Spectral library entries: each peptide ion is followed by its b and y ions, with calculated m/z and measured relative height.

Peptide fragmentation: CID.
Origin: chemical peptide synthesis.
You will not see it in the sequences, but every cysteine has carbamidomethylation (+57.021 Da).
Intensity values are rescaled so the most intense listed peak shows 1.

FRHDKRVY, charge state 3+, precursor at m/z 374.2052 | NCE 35
182.081 = 0.241 "y1+"
221.121 = 0.241 "b3++"
278.635 = 0.828 "b4++"
281.150 = 0.241 "y2+"
283.176 = 0.931 "y4++"
304.177 = 0.931 "b2+"
340.690 = 0.689 "y5++"
342.682 = 0.172 "b5++"
409.219 = 0.483 "y6++"
420.733 = 0.345 "b6++"
437.251 = 0.448 "y3+"
441.236 = 0.448 "b3+"
470.267 = 0.379 "b7++"
487.270 = 0.138 "y7++"
556.263 = 1.000 "b4+"
565.346 = 0.828 "y4+"
680.373 = 0.172 "y5+"

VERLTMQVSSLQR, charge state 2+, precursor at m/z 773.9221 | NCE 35
229.118 = 0.010 "b2+"
303.178 = 0.020 "y2+"
385.219 = 0.110 "b3+"
416.262 = 0.040 "y3+"
429.729 = 0.020 "b7++"
474.750 = 0.010 "y8++"
479.263 = 0.020 "b8++"
498.303 = 0.040 "b4+"
503.294 = 0.060 "y4+"
522.779 = 0.020 "b9++"
581.816 = 0.050 "y10++"
590.326 = 0.190 "y5+"
599.351 = 0.050 "b5+"
622.837 = 0.030 "b11++"
659.867 = 1.000 "y11++"
686.866 = 0.040 "b12++"
689.394 = 0.180 "y6+"
724.388 = 0.070 "y12++"
730.392 = 0.170 "b6+"
817.453 = 0.150 "y7+"
858.450 = 0.130 "b7+"
948.493 = 0.210 "y8+"
957.519 = 0.160 "b8+"
1044.551 = 0.100 "b9+"
1049.541 = 0.250 "y9+"
1131.583 = 0.120 "b10+"
1162.625 = 0.250 "y10+"
1244.667 = 0.130 "b11+"
1318.726 = 0.010 "y11+"
1372.725 = 0.180 "b12+"

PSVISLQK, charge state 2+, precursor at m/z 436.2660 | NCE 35
147.113 = 0.080 "y1+"
185.092 = 0.290 "b2+"
238.147 = 0.040 "y4++"
275.171 = 0.090 "y2+"
284.160 = 0.220 "b3+"
294.689 = 0.010 "y5++"
344.224 = 0.020 "y6++"
387.740 = 0.050 "y7++"
388.255 = 0.080 "y3+"
397.245 = 0.140 "b4+"
475.287 = 0.490 "y4+"
484.277 = 0.050 "b5+"
588.372 = 0.790 "y5+"
597.361 = 0.070 "b6+"
687.440 = 1.000 "y6+"
725.419 = 0.100 "b7+"
774.472 = 0.680 "y7+"

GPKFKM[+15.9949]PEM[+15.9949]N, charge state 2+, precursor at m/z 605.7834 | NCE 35
280.096 = 0.175 "y2+"
283.176 = 0.281 "b3+"
401.718 = 0.018 "b7++"
430.245 = 0.456 "b4+"
464.699 = 0.018 "y7++"
466.239 = 0.070 "b8++"
506.192 = 1.000 "y4+"
528.746 = 0.667 "y8++"
539.757 = 0.912 "b9++"
558.340 = 0.368 "b5+"
577.273 = 0.105 "y9++"
653.227 = 0.281 "y5+"
705.375 = 0.438 "b6+"
781.322 = 0.404 "y6+"
928.390 = 0.562 "y7+"
931.471 = 0.211 "b8+"
1056.485 = 0.070 "y8+"

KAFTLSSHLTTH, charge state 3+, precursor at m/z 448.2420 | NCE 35
156.077 = 0.190 "y1+"
200.139 = 0.020 "b2+"
257.124 = 0.050 "y2+"
304.661 = 0.160 "y5++"
347.208 = 0.010 "b3+"
348.177 = 0.080 "y6++"
358.172 = 0.140 "y3+"
368.205 = 0.020 "b7++"
391.693 = 0.120 "y7++"
436.735 = 0.730 "b8++"
448.255 = 0.010 "b4+"
471.256 = 0.250 "y4+"
493.277 = 0.100 "b9++"
498.759 = 0.180 "y9++"
543.801 = 0.060 "b10++"
561.340 = 0.040 "b5+"
572.293 = 0.540 "y10++"
594.325 = 0.060 "b11++"
607.812 = 0.940 "y11++"
608.315 = 1.000 "y5+"
648.372 = 0.020 "b6+"
695.347 = 0.080 "y6+"
735.404 = 0.050 "b7+"
782.379 = 0.140 "y7+"
872.462 = 0.020 "b8+"
895.463 = 0.050 "y8+"
996.511 = 0.040 "y9+"

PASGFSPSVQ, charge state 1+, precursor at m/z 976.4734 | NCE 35
430.230 = 0.290 "y4+"
460.219 = 0.050 "b5+"
517.262 = 0.110 "y5+"
547.251 = 0.140 "b6+"
644.304 = 0.090 "b7+"
721.352 = 0.050 "y7+"
731.336 = 0.110 "b8+"
808.384 = 0.120 "y8+"
830.404 = 1.000 "b9+"
879.421 = 0.010 "y9+"

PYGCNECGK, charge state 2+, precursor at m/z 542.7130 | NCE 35
204.134 = 0.030 "y2+"
261.123 = 0.140 "b2+"
318.145 = 0.030 "b3+"
364.165 = 0.110 "y3+"
384.144 = 0.010 "y6++"
412.655 = 0.020 "y7++"
478.175 = 0.060 "b4+"
493.208 = 0.080 "y4+"
494.187 = 0.160 "y8++"
592.218 = 0.020 "b5+"
607.250 = 0.060 "y5+"
721.261 = 0.070 "b6+"
767.281 = 0.070 "y6+"
824.303 = 1.000 "y7+"
881.292 = 0.050 "b7+"
938.313 = 0.030 "b8+"
987.366 = 0.230 "y8+"

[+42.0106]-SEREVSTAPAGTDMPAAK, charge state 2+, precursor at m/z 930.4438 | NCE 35
289.187 = 0.010 "y3+"
386.240 = 0.300 "y4+"
415.194 = 0.040 "b3+"
500.241 = 0.020 "b9++"
517.280 = 0.450 "y5+"
544.236 = 0.050 "b4+"
565.779 = 0.010 "y12++"
632.307 = 0.040 "y6+"
643.305 = 0.150 "b5+"
723.351 = 0.020 "y15++"
730.337 = 0.060 "b6+"
733.355 = 0.020 "y7+"
790.376 = 0.110 "y8+"
801.401 = 0.180 "y16++"
831.384 = 0.190 "b7+"
857.391 = 0.010 "b17++"
861.413 = 0.050 "y9+"
865.923 = 0.070 "y17++"
902.421 = 0.830 "b8+"
958.466 = 0.500 "y10+"
999.474 = 0.030 "b9+"
1029.503 = 0.140 "y11+"
1070.511 = 0.130 "b10+"
1127.533 = 0.050 "b11+"
1130.551 = 0.050 "y12+"
1217.583 = 0.110 "y13+"
1228.580 = 0.080 "b12+"
1316.651 = 0.030 "y14+"
1343.607 = 1.000 "b13+"
1445.694 = 0.030 "y15+"
1474.648 = 0.480 "b14+"
1642.738 = 0.070 "b16+"
1713.775 = 0.120 "b17+"